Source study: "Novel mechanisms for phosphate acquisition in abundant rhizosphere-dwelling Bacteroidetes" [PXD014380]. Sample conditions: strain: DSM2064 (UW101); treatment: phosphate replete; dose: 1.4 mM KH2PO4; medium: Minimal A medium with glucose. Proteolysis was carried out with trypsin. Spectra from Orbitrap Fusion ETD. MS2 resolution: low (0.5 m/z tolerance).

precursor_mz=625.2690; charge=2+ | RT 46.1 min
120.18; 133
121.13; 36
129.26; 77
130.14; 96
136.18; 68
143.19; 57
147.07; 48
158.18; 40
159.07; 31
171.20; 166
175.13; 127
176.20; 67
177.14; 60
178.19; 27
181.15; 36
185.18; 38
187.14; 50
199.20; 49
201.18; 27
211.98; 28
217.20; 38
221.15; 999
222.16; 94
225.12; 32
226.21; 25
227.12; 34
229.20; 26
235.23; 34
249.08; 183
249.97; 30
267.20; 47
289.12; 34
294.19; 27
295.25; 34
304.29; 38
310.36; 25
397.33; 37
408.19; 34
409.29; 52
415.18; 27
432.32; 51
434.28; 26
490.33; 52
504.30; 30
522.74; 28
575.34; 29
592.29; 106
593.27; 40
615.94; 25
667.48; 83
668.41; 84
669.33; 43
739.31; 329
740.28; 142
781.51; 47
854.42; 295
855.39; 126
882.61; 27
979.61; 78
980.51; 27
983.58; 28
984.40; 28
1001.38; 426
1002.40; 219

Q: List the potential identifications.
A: TFFDFC(+57.02)QER
Confidence: very strong, 99%

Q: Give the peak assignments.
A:
221.15,a2
1001.38,y7
739.31,y5
854.42,y6
1002.40,y7+i
249.08,b2
740.28,y5+i
120.18,imm. F
175.13,y1
855.39,y6+i
592.29,y4
432.32,y3
158.18,y1-17
593.27,y4+i
304.29,y2
415.18,y3-17

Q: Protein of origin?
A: Alpha-glucosidase (NU08_2370, A0A444VZ18, Flavobacterium anhuiense), residues 206 to 214; it is shared, with other genes numbering 2.

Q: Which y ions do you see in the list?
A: y1, y2, y3, y4, y5, y6 and y7.

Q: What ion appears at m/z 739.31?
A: mz=739.31; ion=y5; description=the last 5 residues (FCQER), charge 1+